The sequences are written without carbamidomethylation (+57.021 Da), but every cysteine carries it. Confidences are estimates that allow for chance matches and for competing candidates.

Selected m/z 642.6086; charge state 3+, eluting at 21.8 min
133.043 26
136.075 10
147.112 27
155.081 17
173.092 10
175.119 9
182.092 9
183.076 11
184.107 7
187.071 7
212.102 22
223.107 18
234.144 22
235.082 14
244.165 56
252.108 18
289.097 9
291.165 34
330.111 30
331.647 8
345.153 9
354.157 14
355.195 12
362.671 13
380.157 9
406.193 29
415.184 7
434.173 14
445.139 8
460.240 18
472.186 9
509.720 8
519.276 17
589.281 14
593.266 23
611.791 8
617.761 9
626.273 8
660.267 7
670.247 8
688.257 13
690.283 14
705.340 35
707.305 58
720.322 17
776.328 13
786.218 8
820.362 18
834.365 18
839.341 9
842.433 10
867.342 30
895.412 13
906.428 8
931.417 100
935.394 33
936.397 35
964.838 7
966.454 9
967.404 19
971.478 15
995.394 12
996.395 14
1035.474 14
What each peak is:
mz,ion
147.112,y1 +K
244.165,y2 +P
460.240,y4 +SE
589.281,y5 +E
720.322,y6 +M
834.365,y7 +N
931.417,y8 +P
593.266,b5
707.305,b6 +N
354.157,b6²⁺
867.342,b7 +C
434.173,b7²⁺
995.394,b8 +Q
355.195,y3-H2O
690.283,b6-NH3
345.153,b6-H2O²⁺
660.267,b11-H2O²⁺
223.107,a2
839.341,a7
967.404,a8
184.107,internal PN-CO
187.071,internal GE
212.102,internal PN
289.097,internal CQ
472.186,internal PNME
688.257,internal PNMESE
133.043,C(cam) immonium
136.075,Y immonium
996.395,b8+i
Proposed peptides: {"SYRGENCQPNMESEPK": 0.99}
Formula: C77H120N24O30S2; Monoisotopic mass: 1924.8044 Da; Mass error: -0.2 ppm; Explained intensity: 54%; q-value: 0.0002; Protein: Glutamine-dependent NAD(+) synthetase (NADSYN1, A0A671VNP4); Location: 280-295; Order taken from the database: S1-E5, S13-E14

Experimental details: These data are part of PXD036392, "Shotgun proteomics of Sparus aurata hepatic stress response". The sample comes from Sparus aurata. Conditions of this sample: material: liver; trial: net handling; time: 45 days. The protease here was trypsin. The peptides were measured on Q Exactive.